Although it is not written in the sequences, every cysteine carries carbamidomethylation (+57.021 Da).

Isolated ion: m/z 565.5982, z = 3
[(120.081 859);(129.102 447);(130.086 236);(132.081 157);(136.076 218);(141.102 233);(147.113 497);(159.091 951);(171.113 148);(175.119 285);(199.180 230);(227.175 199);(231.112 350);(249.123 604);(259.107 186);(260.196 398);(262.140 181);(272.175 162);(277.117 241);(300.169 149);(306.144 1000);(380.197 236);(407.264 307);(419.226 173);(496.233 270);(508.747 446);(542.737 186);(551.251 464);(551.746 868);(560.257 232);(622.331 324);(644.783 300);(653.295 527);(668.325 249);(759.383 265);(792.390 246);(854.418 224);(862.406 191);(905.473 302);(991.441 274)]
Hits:
- EFLWQEGHTAYADK - very strong
PTMs: none; Theoretical neutral mass: 1693.7736 Da; Intensity explained: 66%; Measured neutral mass: 1693.773 Da
What each peak is:
120.081,immonium F
129.102,y(1)-H2O
130.086,y(1)-NH3
136.076,immonium Y
147.113,y(1)
159.091,immonium W
249.123,a(2)
259.107,b(2)-H2O
262.140,y(2)
272.175,internal LW-CO
277.117,b(2)
300.169,internal LW
306.144,internal AYA
496.233,y(4)
551.251,y(10)-H2O^2+
551.746,y(10)-NH3^2+
560.257,y(10)^2+
644.783,y(11)-NH3^2+
653.295,y(11)^2+
668.325,y(6)
862.406,y(8)
991.441,y(9)

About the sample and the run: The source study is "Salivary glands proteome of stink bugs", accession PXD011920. The proteins underwent trypsin digestion. Instrument: Q Exactive Plus.